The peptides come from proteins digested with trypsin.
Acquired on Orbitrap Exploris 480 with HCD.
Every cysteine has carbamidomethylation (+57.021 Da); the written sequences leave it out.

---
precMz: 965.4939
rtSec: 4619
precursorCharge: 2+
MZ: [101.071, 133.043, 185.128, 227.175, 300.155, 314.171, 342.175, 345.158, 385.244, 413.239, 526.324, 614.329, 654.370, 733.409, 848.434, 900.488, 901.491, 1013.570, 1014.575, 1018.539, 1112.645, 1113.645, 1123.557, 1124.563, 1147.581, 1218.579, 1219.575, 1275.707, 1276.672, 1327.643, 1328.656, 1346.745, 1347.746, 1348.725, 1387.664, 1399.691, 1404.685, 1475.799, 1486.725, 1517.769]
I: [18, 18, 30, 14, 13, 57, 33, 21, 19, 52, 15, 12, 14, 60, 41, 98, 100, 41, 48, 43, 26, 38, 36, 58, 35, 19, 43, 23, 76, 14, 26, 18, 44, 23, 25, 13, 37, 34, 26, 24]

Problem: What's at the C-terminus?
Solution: Lysine, written K.

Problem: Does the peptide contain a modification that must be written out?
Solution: Modifications to report: none.

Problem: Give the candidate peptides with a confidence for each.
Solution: LAEVIQEEGIDPTSTSLK (0.90)

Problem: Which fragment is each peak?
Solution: immonium Q at 101.071 | b2 at 185.128 | int AEV at 300.155 | b3 at 314.171 | a4 at 385.244 | b4 at 413.239 | b5 at 526.324 | y7 at 733.409 | y8 at 848.434 | y10 at 1018.539 | y11 at 1147.581 | y13-NH3 at 1387.664 | y13 at 1404.685 | y14 at 1517.769
Likely interfering peptide: VNQLQAYVIPTSQNVVR (2+, m/z 965.03): b3 at 342.175 | y8 at 900.488 | y9 at 1013.570 | y10 at 1112.645 | y11 at 1275.707 | y12 at 1346.745